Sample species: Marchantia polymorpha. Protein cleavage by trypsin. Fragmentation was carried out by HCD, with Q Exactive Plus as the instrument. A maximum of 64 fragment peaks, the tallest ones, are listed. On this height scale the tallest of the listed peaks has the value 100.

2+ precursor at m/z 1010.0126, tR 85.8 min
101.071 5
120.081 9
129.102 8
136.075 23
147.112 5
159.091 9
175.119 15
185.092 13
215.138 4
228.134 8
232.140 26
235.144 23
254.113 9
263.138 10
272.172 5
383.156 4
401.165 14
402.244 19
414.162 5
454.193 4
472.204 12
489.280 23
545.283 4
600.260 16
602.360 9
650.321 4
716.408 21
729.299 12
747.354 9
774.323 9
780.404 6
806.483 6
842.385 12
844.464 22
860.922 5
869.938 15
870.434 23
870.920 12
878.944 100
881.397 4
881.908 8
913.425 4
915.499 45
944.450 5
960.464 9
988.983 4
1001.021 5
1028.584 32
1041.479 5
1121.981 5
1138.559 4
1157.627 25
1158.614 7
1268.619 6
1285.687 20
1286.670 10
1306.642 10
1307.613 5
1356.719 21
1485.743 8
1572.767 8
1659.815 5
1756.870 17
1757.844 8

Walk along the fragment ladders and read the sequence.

From precursor m/z 1010.0126 and charge 2+, the neutral mass comes to 2018.011 Da.

The y ladder begins at 19.018 (water plus a proton) and is read from the C-terminus:
y1 175.119: +156.101 = R
y2 232.140: +57.021 = G
y4 402.244: +170.104 = perhaps A + V, or G + L/I (order unknown)
y5 489.280: +87.036 = S
y6 602.360: +113.080 = L/I
y7 716.408: +114.048 = N
y8 844.464: +128.056 = Q
y9 915.499: +71.035 = A
y10 1028.584: +113.085 = L/I
y11 1157.627: +129.043 = E
y12 1285.687: +128.060 = Q
y13 1356.719: +71.032 = A
y14 1485.743: +129.024 = E
y16 1659.815: +174.072 = a gap consistent with S + S
y17 1756.870: +97.055 = P
Difference between MH+ and the last y ion: 262.15 = perhaps V + Y (order unknown)

Sequence with mass gaps: <262.15>P<174.072>EAQELAQNLS<170.104>GR. L = Leu or Ile.

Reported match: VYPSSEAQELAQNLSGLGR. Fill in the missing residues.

262.15: VY, 262.132 by calculation
174.072: SS, 174.064 by calculation
170.104: GL, 170.106 by calculation
The whole peptide comes to 2018.007 Da, against 2018.011 measured.

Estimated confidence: high, 99%
Ion assignments:
  101.071 immonium Q
  136.075 immonium Y
  175.119 y1
  185.092 internal-PS
  228.134 internal-NL
  232.140 y2
  235.144 a2
  263.138 b2
  401.165 internal-PSSE
  402.244 y4
  472.204 internal-PSSEA
  489.280 y5
  600.260 internal-PSSEAQ
  602.360 y6
  716.408 y7
  844.464 y8
  869.938 y17-H2O 2+
  870.434 y17-NH3 2+
  878.944 y17 2+
  915.499 y9
  960.464 y18 2+
  1028.584 y10
  1157.627 y11
  1285.687 y12
  1356.719 y13
  1485.743 y14
  1659.815 y16
  1756.870 y17